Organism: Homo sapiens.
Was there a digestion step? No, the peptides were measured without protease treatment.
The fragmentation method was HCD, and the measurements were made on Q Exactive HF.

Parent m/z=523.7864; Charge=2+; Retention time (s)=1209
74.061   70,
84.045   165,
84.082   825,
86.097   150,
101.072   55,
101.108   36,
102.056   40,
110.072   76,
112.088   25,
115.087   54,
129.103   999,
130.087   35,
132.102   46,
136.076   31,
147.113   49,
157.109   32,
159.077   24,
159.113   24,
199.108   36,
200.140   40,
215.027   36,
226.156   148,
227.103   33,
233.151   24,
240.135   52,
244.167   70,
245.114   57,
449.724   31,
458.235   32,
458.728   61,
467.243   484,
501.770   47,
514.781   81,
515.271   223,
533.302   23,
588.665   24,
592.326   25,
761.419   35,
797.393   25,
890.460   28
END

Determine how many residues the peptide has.
Peptide length = 9 residues.

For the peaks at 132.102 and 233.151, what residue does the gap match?
gap=101.049; residue=threonine (T); residue mass=101.048

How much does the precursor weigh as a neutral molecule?
The expression (m/z − 1.00728) × 2 evaluates to 1045.558 Da.

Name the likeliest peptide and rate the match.
#1 REVERSGTL [0.99]

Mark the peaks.
132.10  y1
233.15  y2
533.30  y5
761.42  y7
890.46  y8
458.24  b8 2+
797.39  b7-NH3
449.72  b8-NH3 2+
514.78  prec-H2O 2+
515.27  prec-NH3 2+
74.06  immonium T
84.05  immonium E-H2O
86.10  immonium L/I
102.06  immonium E
112.09  immonium R-NH3

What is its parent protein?
NAD(+) hydrolase SARM1 (SARM1, Q6SZW1), residues 285 to 293.